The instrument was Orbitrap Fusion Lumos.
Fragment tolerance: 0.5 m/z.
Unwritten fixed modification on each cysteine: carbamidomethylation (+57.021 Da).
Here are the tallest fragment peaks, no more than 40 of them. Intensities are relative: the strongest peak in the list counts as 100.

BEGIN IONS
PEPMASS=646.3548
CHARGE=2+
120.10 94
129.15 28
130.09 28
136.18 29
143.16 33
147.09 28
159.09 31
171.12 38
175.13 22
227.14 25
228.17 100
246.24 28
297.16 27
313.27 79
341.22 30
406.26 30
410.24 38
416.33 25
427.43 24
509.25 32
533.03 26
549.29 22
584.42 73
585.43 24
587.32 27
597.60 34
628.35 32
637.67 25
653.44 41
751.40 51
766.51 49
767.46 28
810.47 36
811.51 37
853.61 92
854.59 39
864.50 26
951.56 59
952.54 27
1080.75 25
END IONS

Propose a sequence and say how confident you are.
LGGLSIS[Phospho]PAGIVK
Estimated confidence: 99%
Other contenders: none in contention

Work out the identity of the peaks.
b3+ at 228.17 | y9-H3PO4+ at 853.61 | a4+ at 313.27 | y6+ at 584.42 | y9+ at 951.56 | y7+ at 751.40 | y8-H3PO4+ at 766.51 | y7-H3PO4+ at 653.44 | y9-H3PO4+ 13C at 854.59 | b5-H2O+ at 410.24 | b2+ at 171.12 | prec-H3PO4++ at 597.60 | a2+ at 143.16 | b4+ at 341.22 | y8-H3PO4+ 13C at 767.46 | y1-H2O+ at 129.15 | y2+ at 246.24 | y1+ at 147.09 | y9+ 13C at 952.54 | y10++ at 533.03 | y8+ at 864.50 | prec-H2O++ at 637.67 | y12-H3PO4+ at 1080.75 | y4+ at 416.33 | y6+ 13C at 585.43 | y9-H3PO4++ at 427.43

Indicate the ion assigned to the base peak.
That peak, m/z 228.17, is b3+: the first 3 residues (LGG), charge 1+.

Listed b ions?
b2, b3 and b4.

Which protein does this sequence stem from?
Histone deacetylase 11 (HDAC11, Q96DB2), residues 268 to 280.

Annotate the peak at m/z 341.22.
Assignment for m/z 341.22: b4+, i.e. the first 4 residues (LGGL), charge 1+.